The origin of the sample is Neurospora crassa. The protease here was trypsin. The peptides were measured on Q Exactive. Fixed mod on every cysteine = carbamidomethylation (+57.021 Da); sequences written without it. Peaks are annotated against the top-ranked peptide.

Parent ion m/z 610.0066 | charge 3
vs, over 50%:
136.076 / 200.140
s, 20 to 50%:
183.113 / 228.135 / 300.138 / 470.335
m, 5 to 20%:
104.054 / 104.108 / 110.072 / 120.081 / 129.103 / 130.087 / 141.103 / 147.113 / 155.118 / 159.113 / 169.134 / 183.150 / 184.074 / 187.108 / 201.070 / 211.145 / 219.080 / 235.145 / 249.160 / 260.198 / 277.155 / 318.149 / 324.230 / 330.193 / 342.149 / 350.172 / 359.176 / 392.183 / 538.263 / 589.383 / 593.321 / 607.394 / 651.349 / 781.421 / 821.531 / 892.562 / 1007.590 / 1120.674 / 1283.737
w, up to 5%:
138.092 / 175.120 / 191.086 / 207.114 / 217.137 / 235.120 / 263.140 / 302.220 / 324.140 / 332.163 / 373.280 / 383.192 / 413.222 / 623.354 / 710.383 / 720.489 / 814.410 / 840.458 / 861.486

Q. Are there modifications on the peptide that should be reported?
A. Nope.

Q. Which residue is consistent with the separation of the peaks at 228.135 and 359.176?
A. Difference 131.041, in line with methionine (M) (residue mass 131.040).

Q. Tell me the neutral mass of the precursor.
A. It comes to 1826.998 Da, via (m/z − 1.00728) × 3.

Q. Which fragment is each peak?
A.
| m/z | ion |
|---|---|
| 104.05 | immonium M |
| 110.07 | immonium H |
| 129.10 | y1-H2O |
| 130.09 | y1-NH3 |
| 136.08 | immonium Y |
| 147.11 | y1 |
| 159.11 | internal SV-CO |
| 183.15 | internal PL-CO |
| 187.11 | internal SV |
| 191.09 | internal MS-CO |
| 200.14 | a2 |
| 201.07 | internal MS-H2O |
| 211.15 | internal PL |
| 219.08 | internal MS |
| 228.14 | b2 |
| 235.12 | internal HP |
| 235.15 | internal VY-CO |
| 249.16 | internal YL-CO |
| 260.20 | y2 |
| 263.14 | internal VY |
| 277.16 | internal YL |
| 300.14 | internal MSV-H2O |
| 318.15 | internal MSV |
| 324.23 | internal PLL |
| 332.16 | internal LMS |
| 342.15 | b3-NH3 |
| 350.17 | internal SVY |
| 359.18 | b3 |
| 373.28 | y3 |
| 392.18 | internal YLD |
| 470.34 | y4 |
| 607.39 | y5 |
| 821.53 | y7 |
| 892.56 | y8 |
| 1007.59 | y9 |
| 1120.67 | y10 |
| 1283.74 | y11 |

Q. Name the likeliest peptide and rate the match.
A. NLMSVYLDATLHPLLK, probability 0.99